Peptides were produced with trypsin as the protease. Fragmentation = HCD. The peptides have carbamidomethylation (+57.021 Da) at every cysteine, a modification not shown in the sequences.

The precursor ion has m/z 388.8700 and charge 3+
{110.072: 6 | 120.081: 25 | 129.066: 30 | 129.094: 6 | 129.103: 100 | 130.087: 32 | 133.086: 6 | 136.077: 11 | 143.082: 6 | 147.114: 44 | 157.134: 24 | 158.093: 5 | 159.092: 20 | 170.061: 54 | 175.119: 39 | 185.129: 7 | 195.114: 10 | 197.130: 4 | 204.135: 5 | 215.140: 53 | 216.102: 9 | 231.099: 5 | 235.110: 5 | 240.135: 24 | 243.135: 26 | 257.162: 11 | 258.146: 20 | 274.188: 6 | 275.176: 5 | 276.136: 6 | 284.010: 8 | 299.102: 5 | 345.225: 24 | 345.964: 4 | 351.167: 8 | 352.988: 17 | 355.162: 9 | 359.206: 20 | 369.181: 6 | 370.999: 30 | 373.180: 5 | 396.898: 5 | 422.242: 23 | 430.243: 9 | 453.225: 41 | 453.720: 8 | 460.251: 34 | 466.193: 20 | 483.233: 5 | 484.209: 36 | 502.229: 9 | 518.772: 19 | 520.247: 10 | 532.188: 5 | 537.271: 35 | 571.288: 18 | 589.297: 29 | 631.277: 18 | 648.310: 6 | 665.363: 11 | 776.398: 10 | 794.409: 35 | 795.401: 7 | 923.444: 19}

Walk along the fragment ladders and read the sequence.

Precursor at m/z 388.8700 and 3+, hence neutral mass 1163.588 Da.

y ladder, starting at 19.018 for water plus a proton, read from the C-terminus:
y1 147.114: +128.096 = K
y2 275.176: +128.062 = Q
y3 422.242: +147.066 = F
y4 537.271: +115.029 = D
y5 665.363: +128.092 = K
y6 794.409: +129.046 = E
y7 923.444: +129.035 = E
The gap from the last y ion to the whole peptide (MH+) is 241.15, which corresponds to a gap that could be L/I + Q

What the steps support is <241.15>EEKDFQK; they leave the rest open.

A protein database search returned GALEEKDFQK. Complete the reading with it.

241.15 Da is GAL, whose residues add up to 241.143.
Calculated mass 1163.582 Da; observed 1163.588 Da.

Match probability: 0.99
Annotation:
147.11  y1 +K
275.18  y2 +Q
422.24  y3 +F
537.27  y4 +D
665.36  y5 +K
794.41  y6 +E
923.44  y7 +E
518.77  y8^2 +L
129.07  b2 +GA
129.10  y1-18
130.09  y1-17
257.16  y2-18
258.15  y2-17
520.25  y4-17
776.40  y6-18
453.23  y7-18^2
453.72  y7-17^2
120.08  F immonium